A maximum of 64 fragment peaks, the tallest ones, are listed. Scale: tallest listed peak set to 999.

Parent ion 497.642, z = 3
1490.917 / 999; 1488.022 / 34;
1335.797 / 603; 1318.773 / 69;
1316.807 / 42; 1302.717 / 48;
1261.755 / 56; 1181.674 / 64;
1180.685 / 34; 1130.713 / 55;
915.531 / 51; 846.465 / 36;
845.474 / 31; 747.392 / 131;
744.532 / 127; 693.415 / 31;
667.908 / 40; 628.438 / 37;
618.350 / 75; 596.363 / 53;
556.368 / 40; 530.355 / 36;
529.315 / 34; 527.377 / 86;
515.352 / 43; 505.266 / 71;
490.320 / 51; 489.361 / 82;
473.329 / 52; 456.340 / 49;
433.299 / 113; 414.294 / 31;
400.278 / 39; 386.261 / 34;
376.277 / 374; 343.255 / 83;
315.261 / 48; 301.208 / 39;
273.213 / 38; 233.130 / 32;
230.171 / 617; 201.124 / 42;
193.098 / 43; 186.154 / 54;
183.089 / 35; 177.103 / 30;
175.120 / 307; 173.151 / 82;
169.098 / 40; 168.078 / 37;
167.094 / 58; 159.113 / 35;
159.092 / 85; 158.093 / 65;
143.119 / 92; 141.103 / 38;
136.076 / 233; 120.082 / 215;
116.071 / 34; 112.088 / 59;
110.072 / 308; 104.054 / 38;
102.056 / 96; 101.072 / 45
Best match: [+229.1629]-MSGLEVLK[+229.1629]R, probability 99%
Bonds covered: 6 of 8
From protein: Response regulator transcription factor (H16_A0543, Q0KE79)
Residues: 57-65
Species: Cupriavidus necator
Residues whose order the peaks leave open: S2-G3, L7-K8
Fragment matches: 175.12 (y(1)); 744.53 (y(4)); 1130.71 (y(8)); 505.27 (b(3)); 618.35 (b(4)); 747.39 (b(5)); 846.47 (b(6)); 1316.81 (b(8)); 158.09 (y(1)-NH3); 515.35 (y(2)-NH3); 628.44 (y(3)-NH3); 1490.92 (precursor); 102.06 (Imm-E); 104.05 (Imm-M); 112.09 (Imm-R-NH3); 230.17 (whole tag)

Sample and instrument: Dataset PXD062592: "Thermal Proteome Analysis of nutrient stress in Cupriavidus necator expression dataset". The sample was sourced from Cupriavidus necator H16. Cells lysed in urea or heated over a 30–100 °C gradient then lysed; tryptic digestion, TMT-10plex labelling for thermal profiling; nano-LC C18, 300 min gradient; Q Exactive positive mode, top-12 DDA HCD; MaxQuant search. Sample conditions: strain: H16; material: cells. Proteins were digested with trypsin. Spectra were acquired on Q Exactive. The software merged each recognised isotope cluster into one peak at charge 1.